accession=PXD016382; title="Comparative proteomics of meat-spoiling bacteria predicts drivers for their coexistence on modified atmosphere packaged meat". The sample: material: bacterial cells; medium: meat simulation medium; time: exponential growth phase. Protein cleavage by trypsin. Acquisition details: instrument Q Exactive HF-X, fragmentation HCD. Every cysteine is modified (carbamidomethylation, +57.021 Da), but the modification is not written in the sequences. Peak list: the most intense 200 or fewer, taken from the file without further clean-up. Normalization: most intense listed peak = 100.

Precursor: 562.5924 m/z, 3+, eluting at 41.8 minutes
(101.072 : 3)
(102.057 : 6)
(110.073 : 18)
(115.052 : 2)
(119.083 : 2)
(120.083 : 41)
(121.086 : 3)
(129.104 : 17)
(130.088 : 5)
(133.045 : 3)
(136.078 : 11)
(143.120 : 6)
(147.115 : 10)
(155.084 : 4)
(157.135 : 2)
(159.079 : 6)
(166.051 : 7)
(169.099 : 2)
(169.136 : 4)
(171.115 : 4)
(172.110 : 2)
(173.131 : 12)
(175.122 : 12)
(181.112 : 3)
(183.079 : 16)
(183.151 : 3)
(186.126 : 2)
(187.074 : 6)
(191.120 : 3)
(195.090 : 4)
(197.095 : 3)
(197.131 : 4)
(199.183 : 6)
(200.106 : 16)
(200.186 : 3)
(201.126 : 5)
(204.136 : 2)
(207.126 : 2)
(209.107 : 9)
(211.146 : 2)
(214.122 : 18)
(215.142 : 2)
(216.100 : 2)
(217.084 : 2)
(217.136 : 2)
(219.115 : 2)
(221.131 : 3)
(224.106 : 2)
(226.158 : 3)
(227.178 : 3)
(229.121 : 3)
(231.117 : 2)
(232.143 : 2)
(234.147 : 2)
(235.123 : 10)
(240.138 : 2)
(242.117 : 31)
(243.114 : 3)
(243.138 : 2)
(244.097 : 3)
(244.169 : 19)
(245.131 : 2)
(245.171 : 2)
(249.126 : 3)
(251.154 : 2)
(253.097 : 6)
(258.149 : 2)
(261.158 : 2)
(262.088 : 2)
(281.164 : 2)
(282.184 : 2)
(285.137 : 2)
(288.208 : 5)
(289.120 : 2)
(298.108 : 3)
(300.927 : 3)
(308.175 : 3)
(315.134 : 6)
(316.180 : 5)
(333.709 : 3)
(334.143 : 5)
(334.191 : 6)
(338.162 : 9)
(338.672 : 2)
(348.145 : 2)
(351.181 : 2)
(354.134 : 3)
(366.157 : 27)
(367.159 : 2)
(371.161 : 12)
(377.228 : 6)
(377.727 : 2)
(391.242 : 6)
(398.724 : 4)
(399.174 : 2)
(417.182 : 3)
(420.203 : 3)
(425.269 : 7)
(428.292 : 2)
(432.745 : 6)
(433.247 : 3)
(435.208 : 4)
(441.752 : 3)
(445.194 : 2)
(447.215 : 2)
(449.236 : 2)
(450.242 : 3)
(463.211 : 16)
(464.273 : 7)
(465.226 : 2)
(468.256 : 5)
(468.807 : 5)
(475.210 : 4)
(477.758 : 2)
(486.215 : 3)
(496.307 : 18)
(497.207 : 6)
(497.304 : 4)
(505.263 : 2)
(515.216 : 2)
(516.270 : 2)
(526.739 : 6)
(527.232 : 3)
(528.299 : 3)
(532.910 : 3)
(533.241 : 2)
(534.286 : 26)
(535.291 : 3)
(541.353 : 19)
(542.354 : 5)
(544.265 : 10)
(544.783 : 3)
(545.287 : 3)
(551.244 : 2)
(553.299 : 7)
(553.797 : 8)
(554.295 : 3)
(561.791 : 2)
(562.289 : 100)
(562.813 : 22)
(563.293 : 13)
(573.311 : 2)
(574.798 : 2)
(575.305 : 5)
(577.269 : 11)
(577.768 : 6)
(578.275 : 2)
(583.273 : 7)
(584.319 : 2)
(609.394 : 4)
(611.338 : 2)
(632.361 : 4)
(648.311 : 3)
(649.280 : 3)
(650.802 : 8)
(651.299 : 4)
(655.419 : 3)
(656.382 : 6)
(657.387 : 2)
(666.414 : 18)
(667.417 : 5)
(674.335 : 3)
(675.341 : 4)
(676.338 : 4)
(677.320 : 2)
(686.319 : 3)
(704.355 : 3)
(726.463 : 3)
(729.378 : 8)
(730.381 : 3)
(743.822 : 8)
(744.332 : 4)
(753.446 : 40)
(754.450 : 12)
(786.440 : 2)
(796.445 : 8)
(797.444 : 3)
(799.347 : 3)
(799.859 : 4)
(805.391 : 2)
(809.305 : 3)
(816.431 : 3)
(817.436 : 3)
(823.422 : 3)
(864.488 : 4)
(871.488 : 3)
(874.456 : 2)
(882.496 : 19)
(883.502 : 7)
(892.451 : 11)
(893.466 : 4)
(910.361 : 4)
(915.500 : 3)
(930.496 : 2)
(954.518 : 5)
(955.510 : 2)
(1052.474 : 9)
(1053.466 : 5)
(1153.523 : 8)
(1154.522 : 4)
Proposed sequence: AQDAFTCYSNHFPK
Posterior probability: 99%
Mods: only the fixed ones; Formula: C75H104N20O23S; Calculated monoisotopic mass: 1684.7304 Da; Mass error: +14.8 ppm; Bonds covered: 11 of 13
Peak annotations: y1 at 147.115; y2 at 244.169; y3 at 391.242; y4 at 528.299; y6 at 729.378; y7 at 892.451; y8 at 1052.474; y8++ at 526.739; y9 at 1153.523; y9++ at 577.269; y10++ at 650.802; y11++ at 686.319; b2 at 200.106; b3 at 315.134; y1-H2O at 129.104; y1-NH3 at 130.088; y2-H2O at 226.158; y11-H2O++ at 677.320; y13-NH3++ at 799.347; b2-NH3 at 183.079; b3-NH3 at 298.108; a2 at 172.110; int(DAF) at 334.143; int(SNHF) at 486.215; Imm-Q at 101.072; Imm-H at 110.073; Imm-F at 120.083; Imm-C(cam) at 133.045; Imm-Y at 136.078; Imm-F iso1 at 121.086; y2 iso1 at 245.171; y9++ iso1 at 577.768; y9++ iso2 at 578.275; y10++ iso1 at 651.299; y6 iso1 at 730.381; y9 iso1 at 1154.522